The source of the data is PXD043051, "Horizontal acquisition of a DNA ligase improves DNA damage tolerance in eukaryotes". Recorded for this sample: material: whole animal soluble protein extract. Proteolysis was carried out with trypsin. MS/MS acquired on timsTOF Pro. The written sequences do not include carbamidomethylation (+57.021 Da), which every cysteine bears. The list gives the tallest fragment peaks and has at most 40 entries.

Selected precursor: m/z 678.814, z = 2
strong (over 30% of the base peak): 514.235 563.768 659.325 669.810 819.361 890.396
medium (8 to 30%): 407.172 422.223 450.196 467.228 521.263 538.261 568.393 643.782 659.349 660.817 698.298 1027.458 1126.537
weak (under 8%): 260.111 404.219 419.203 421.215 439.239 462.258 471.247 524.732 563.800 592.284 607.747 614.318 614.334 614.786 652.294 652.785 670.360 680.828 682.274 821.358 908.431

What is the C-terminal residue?
Arginine [R].

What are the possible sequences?
ETVHACPLCNR (high, 99%)

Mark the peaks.
467.228  b4
514.235  y8(2+)
538.261  b5
563.768  y9(2+)
659.325  y5
669.810  p-H2O(2+)
698.298  b6
819.361  y6
890.396  y7
908.431  b8
1027.458  y8
1126.537  y9

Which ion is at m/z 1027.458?
The peak at m/z 1027.458 is assigned to y8, which represents the last 8 residues (HACPLCNR), charge 1+.